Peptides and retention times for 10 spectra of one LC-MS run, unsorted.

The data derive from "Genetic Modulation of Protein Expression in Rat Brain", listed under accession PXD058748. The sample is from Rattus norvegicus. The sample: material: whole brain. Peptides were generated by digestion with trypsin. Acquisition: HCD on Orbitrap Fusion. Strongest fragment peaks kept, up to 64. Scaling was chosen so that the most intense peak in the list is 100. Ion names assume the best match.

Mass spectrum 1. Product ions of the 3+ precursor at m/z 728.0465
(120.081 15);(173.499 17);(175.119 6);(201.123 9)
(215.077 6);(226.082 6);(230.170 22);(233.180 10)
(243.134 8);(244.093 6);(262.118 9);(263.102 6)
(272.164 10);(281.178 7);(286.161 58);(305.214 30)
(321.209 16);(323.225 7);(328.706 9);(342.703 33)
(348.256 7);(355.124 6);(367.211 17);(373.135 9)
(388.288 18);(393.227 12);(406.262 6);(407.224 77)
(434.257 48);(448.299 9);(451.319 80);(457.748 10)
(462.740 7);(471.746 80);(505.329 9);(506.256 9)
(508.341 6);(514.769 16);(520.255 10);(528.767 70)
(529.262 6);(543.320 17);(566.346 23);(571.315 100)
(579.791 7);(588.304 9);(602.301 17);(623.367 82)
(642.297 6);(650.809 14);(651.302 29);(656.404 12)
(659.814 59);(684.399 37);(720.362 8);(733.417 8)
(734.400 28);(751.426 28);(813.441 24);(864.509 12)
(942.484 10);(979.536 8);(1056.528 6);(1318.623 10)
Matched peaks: y1 +K[TMTpro] = 451.319, y2 +D = 566.346, y3 +G = 623.367, y4 +Q = 751.426, y5 +I = 864.509, y6 +D = 979.536, b1 +[TMTpro]-E = 434.257, b2 +H = 571.315, b2 2+ = 286.161, b3 +L = 684.399, b3 2+ = 342.703, b4 +E = 813.441, b4 2+ = 407.224, b5 +E = 942.484, b5 2+ = 471.746, b6 +N = 1056.528, b6 2+ = 528.767, b7 2+ +F = 602.301, b8 +D = 1318.623, b8 2+ = 659.814, y4-H2O = 733.417, y4-NH3 = 734.400, y4-H2O 2+ = 367.211, b5-H2O 2+ = 462.740, b6-NH3 2+ = 520.255, b8-H2O 2+ = 650.809, b8-NH3 2+ = 651.302, a1 = 406.262, a2 = 543.320, a3 = 656.404, internal EN-H2O = 226.082, internal LE = 243.134, internal EN = 244.093, internal NF = 262.118, internal FD = 263.102, internal EEN-H2O = 355.124, internal EEN = 373.135, immonium F = 120.081, intact tag = 305.214
Peptide call: [TMTpro]-EHLEENFDIQGDK[TMTpro]
ID confidence: 99%
RT: 51.6 min

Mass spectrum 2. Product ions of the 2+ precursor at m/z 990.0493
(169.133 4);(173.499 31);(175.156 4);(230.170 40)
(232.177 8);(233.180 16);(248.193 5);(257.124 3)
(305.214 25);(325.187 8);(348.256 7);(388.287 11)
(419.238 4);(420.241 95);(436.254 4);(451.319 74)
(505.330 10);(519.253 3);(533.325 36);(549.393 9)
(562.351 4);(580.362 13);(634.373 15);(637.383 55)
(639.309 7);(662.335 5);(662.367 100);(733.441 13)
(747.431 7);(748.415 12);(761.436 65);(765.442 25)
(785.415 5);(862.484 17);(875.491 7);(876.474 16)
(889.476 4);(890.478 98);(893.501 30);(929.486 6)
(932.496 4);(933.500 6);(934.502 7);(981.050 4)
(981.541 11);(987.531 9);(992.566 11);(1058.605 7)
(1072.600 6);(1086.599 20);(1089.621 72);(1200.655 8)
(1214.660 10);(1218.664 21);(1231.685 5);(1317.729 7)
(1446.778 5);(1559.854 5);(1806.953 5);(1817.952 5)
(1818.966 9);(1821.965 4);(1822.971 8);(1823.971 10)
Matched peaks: y1 +K[TMTpro] = 451.319, y2 +E = 580.362, y3 +G = 637.383, y4 +Q = 765.442, y5 +Q = 893.501, y6 +V = 992.566, y7 +P = 1089.621, y8 +E = 1218.664, y9 +V = 1317.729, y10 +E = 1446.778, y11 +I = 1559.854, b1 +[TMTpro]-D = 420.241, b2 +I = 533.325, b3 +E = 662.367, b4 +V = 761.436, b5 +E = 890.478, b6 +P = 987.531, b7 +V = 1086.599, b8 +Q = 1214.660, y2-H2O = 562.351, y4-H2O = 747.431, y4-NH3 = 748.415, y5-H2O = 875.491, y5-NH3 = 876.474, y7-NH3 = 1072.600, y8-H2O = 1200.655, a2 = 505.330, a3 = 634.373, a4 = 733.441, a5 = 862.484, a7 = 1058.605, prec-H2O 2+ = 981.050, prec-NH3 2+ = 981.541, internal QQ = 257.124, internal PVQ = 325.187, internal PVQQGE = 639.309, intact tag = 305.214
Peptide call: [TMTpro]-DIEVEPVQQGEK[TMTpro]
ID confidence: 99%
RT: 46.3 min

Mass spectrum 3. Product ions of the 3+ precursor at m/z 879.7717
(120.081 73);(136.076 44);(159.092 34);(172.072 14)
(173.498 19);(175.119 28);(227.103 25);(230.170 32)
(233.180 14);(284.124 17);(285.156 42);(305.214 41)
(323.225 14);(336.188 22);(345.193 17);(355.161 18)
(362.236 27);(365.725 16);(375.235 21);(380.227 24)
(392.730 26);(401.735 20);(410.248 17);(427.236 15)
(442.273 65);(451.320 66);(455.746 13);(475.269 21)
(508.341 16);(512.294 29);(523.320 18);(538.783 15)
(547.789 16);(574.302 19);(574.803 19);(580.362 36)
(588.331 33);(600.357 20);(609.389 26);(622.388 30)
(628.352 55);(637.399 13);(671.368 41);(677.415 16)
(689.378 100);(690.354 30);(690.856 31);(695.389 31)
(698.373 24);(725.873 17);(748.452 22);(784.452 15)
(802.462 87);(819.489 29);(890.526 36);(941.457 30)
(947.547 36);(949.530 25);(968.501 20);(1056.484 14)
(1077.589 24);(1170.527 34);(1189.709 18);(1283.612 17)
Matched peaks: y1 +R = 175.119, y3 +TV = 375.235, y4 +H = 512.294, y5 +W = 698.373, y7 +NE = 941.457, y8 +D = 1056.484, y9 +N = 1170.527, y10 +L = 1283.612, b1 +[TMTpro]-G = 362.236, b3 +PE = 588.331, b4 +T = 689.378, b5 +L = 802.462, b6 +F = 949.530, b8 +AG = 1077.589, b4-H2O = 671.368, b5-H2O = 784.452, immonium F = 120.081, immonium Y = 136.076, immonium W = 159.092, intact tag = 305.214
Peptide call: [TMTpro]-GPETLFAGYNLNDNEWHTVR
ID confidence: 99%
RT: 88.6 min

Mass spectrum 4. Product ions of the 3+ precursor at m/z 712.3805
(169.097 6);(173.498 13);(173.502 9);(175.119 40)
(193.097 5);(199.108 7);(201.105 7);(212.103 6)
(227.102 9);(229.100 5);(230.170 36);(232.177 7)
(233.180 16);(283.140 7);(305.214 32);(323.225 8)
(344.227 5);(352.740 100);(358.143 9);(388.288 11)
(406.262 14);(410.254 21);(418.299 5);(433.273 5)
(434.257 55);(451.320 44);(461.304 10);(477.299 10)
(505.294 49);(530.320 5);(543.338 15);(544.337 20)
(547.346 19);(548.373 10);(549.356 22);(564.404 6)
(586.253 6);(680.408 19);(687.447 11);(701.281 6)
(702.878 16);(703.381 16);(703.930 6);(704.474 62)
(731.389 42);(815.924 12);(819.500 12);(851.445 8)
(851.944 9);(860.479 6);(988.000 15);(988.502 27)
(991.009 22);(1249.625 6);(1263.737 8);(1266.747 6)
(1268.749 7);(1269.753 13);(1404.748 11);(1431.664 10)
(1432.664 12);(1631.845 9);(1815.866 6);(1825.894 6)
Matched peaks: y1 +R = 175.119, y3 +PK[TMTpro] = 704.474, y3 2+ = 352.740, y4 +D = 819.500, y4 2+ = 410.254, y9 = 1404.748, y9 2+ = 702.878, y11 2+ +PE = 815.924, y12 2+ +A = 851.445, b1 +[TMTpro]-E = 434.257, b2 +A = 505.294, b4 +PE = 731.389, b10 = 1431.664, y3-NH3 = 687.447, y3-NH3 2+ = 344.227, a1 = 406.262, a2 = 477.299, internal AP = 169.097, internal PE-CO = 199.108, internal PM-CO = 201.105, internal PE = 227.102, internal PM = 229.100, internal EPM = 358.143, internal PMELD = 586.253, internal PMELDD = 701.281, intact tag = 305.214, y9 2+ iso1 = 703.381, y12 2+ iso1 = 851.944, b10 iso1 = 1432.664
Peptide call: [TMTpro]-EAPEPMELDDPK[TMTpro]R
ID confidence: 99%
RT: 44.3 min

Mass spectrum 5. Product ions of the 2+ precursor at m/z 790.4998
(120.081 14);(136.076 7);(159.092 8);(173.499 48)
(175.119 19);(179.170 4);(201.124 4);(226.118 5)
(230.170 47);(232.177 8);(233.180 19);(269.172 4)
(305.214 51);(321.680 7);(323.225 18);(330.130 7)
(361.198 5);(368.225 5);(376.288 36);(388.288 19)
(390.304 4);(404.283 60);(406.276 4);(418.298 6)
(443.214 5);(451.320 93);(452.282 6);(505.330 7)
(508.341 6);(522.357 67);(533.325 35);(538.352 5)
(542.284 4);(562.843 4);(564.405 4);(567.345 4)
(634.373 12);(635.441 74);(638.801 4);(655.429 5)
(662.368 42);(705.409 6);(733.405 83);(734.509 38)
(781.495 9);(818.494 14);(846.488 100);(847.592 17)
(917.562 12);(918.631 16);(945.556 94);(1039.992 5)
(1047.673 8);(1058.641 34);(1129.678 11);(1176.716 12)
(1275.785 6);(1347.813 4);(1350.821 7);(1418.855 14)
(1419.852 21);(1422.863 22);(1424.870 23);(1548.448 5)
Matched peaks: y1 +K[TMTpro] = 451.320, y2 +A = 522.357, y3 +L = 635.441, y4 +V = 734.509, y5 +L = 847.592, y6 +A = 918.631, y7 +E = 1047.673, y8 +E = 1176.716, b1 +[TMTpro]-V = 404.283, b2 +E = 533.325, b3 +E = 662.368, b4 +A = 733.405, b5 +L = 846.488, b6 +V = 945.556, b7 +L = 1058.641, b8 +A = 1129.678, a1 = 376.288, a2 = 505.330, a3 = 634.373, a4 = 705.409, a5 = 818.494, a6 = 917.562, prec-H2O 2+ = 781.495, internal EEA = 330.130, internal EEAL = 443.214, intact tag = 305.214
Peptide call: [TMTpro]-VEEALVLAK[TMTpro]
ID confidence: 99%
RT: 81.6 min

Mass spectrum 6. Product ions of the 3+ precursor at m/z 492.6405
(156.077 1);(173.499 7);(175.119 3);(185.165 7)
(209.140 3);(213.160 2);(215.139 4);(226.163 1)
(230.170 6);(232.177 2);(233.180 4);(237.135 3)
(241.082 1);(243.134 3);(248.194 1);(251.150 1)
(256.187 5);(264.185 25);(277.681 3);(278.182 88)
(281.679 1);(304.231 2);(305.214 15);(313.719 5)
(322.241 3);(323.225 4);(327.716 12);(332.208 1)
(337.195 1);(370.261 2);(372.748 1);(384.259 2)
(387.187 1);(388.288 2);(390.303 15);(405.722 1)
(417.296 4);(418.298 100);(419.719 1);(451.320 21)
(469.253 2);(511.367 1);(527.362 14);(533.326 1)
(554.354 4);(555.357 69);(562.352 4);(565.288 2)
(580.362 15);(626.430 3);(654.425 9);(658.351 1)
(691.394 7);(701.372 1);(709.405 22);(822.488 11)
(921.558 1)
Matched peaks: y1 +K[TMTpro] = 451.320, y1 2+ = 226.163, y2 +E = 580.362, y3 +E = 709.405, y4 +I = 822.488, y5 +V = 921.558, b1 +[TMTpro]-L = 418.298, b2 +H = 555.357, b2 2+ = 278.182, b3 +V = 654.425, b3 2+ = 327.716, b4 2+ +I = 384.259, y2-H2O = 562.352, y2-H2O 2+ = 281.679, y3-H2O = 691.394, a1 = 390.303, a2 = 527.362, a3 = 626.430, internal VI-CO = 185.165, internal HV-CO = 209.140, internal VI = 213.160, internal IE-CO = 215.139, internal HV = 237.135, internal IE = 243.134, intact tag = 305.214
Peptide call: [TMTpro]-LHVIEEK[TMTpro]
ID confidence: 95%
RT: 42.7 min

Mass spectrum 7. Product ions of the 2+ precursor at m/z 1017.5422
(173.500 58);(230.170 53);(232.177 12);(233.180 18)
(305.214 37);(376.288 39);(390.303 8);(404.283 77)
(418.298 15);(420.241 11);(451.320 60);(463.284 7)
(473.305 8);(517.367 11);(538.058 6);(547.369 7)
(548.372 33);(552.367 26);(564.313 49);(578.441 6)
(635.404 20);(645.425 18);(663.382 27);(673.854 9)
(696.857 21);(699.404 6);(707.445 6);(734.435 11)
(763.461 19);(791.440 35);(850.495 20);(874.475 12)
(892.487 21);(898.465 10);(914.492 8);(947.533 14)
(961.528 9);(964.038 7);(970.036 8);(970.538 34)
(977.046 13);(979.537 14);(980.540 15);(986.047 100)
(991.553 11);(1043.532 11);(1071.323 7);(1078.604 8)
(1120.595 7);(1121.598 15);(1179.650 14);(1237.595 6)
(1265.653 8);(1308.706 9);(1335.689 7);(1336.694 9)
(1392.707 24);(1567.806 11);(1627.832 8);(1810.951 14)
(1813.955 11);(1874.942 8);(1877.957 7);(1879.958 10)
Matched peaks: y1 +K[TMTpro] = 451.320, y2 +T = 552.367, y3 +M[Oxidation] = 699.404, y6 +SGA = 914.492, y7 +E = 1043.532, b1 +[TMTpro]-V = 404.283, b2 +C[Carbamidomethyl] = 564.313, b3 +V = 663.382, b4 +Q = 791.440, b5 +T = 892.487, b6 +V = 991.553, b7 +E = 1120.595, b10 +SGA = 1335.689, y3-CH4SO = 635.404, y5-CH4SO = 763.461, y6-CH4SO = 850.495, y7-CH4SO = 979.537, y8-CH4SO = 1078.604, y9-CH4SO = 1179.650, b5-H2O = 874.475, a1 = 376.288, intact tag = 305.214, y7-CH4SO iso1 = 980.540, b10 iso1 = 1336.694
Peptide call: [TMTpro]-VC[Carbamidomethyl]VQTVESGAM[Oxidation]TK[TMTpro]
ID confidence: 99%
RT: 44.5 min

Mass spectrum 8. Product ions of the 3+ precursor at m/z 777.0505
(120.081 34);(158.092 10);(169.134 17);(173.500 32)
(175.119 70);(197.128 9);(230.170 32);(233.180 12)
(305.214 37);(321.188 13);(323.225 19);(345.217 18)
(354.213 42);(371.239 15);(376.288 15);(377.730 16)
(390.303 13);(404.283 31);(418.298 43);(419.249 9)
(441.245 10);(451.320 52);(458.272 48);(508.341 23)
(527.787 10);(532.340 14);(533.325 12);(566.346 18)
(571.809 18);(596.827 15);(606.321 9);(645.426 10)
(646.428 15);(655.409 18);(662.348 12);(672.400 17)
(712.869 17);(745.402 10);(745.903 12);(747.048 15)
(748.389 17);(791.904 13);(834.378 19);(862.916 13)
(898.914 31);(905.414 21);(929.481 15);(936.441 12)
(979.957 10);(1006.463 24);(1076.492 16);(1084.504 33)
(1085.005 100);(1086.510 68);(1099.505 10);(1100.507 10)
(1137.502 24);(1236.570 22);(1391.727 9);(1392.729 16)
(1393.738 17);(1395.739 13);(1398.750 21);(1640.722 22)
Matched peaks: y1 +R = 175.119, y3 +PV = 371.239, y4 +S = 458.272, y7 +SC[Carbamidomethyl]E = 834.378, y8 +A = 905.414, y9 +T = 1006.463, y10 +M = 1137.502, y11 +V = 1236.570, y14 +PC[Carbamidomethyl]F = 1640.722, y15 2+ +R = 898.914, b1 +[TMTpro]-L = 418.298, b2 +D = 533.325, b3 2+ +R = 345.217, b7 2+ = 596.827, b8 2+ +M = 662.348, b9 2+ +T = 712.869, b10 2+ +A = 748.389, b11 2+ +S = 791.904, b13 2+ +C[Carbamidomethyl]E = 936.441, b14 2+ +S = 979.957, y1-NH3 = 158.092, y3-NH3 = 354.213, y4-NH3 = 441.245, b3-NH3 = 672.400, b5-NH3 = 929.481, b12-H2O 2+ = 862.916, a1 = 390.303, internal PV-CO = 169.134, internal PV = 197.128, immonium F = 120.081, intact tag = 305.214
Peptide call: [TMTpro]-LDRPC[Carbamidomethyl]FVMTASC[Carbamidomethyl]ESPVR
ID confidence: 99%
RT: 61.5 min

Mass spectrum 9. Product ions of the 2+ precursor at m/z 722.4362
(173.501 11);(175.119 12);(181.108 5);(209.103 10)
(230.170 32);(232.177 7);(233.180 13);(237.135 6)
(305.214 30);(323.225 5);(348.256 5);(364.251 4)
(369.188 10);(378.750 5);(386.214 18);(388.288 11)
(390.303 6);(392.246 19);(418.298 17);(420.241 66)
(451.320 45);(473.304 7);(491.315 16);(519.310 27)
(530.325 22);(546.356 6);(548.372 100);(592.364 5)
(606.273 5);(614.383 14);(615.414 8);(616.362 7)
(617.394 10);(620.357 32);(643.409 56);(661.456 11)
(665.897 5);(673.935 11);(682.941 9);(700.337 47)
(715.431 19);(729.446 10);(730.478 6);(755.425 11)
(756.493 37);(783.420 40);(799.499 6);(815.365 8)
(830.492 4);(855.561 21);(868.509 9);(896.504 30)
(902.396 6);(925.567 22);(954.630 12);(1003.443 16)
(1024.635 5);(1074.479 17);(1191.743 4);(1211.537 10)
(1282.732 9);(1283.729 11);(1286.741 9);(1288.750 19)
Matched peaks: y1 +K[TMTpro] = 451.320, y2 +Y = 614.383, y3 +T = 715.431, y5 +PI = 925.567, y6 +V = 1024.635, b1 +[TMTpro]-D = 420.241, b2 +V = 519.310, b3 +P = 616.362, b4 +I = 729.446, b5 +T = 830.492, a1 = 392.246, a2 = 491.315, intact tag = 305.214
Peptide call: [TMTpro]-DVPITYK[TMTpro]
ID confidence: 99%
RT: 50.2 min

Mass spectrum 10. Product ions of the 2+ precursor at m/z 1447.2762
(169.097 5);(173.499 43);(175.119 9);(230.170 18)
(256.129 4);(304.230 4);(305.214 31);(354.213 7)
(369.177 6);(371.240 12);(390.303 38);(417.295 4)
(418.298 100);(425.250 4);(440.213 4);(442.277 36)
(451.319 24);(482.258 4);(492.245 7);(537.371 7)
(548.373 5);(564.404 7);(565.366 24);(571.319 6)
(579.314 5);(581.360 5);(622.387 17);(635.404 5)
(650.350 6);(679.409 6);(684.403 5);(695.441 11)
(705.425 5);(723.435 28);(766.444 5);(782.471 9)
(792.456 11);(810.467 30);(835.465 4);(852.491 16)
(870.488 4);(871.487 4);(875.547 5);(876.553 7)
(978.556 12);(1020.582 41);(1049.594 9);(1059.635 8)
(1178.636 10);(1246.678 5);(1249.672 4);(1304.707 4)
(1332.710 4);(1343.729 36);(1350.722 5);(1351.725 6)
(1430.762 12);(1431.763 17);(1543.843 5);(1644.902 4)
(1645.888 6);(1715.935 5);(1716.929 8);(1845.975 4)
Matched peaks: y1 +R = 175.119, y3 +PV = 371.240, y4 +A = 442.277, y5 +E = 571.319, y6 +L = 684.403, y8 +PA = 852.491, y10 +PA = 1020.582, y12 +PE = 1246.678, y13 +P = 1343.729, y14 +S = 1430.762, y15 +I = 1543.843, y16 +T = 1644.902, y17 +A = 1715.935, b1 +[TMTpro]-L = 418.298, b2 +F = 565.366, b3 +G = 622.387, b4 +T = 723.435, b5 +S = 810.467, b7 +PA = 978.556, b8 +A = 1049.594, b9 +E = 1178.636, b10 +A = 1249.672, b11 +T = 1350.722, y3-NH3 = 354.213, y4-NH3 = 425.250, y8-NH3 = 835.465, b4-H2O = 705.425, b5-H2O = 792.456, b11-H2O = 1332.710, a1 = 390.303, a2 = 537.371, a4 = 695.441, a5 = 782.471, internal PA = 169.097, internal SPA = 256.129, internal PAAE = 369.177, internal PAAEA = 440.213, internal PALEA = 482.258, internal PPEPA = 492.245, internal PAPALE = 579.314, intact tag = 305.214, b11 iso1 = 1351.725, y14 iso1 = 1431.763, y17 iso1 = 1716.929
Peptide call: [TMTpro]-LFGTSPAAEATISPPEPAPALEAPVR
ID confidence: 90%
RT: 91.9 min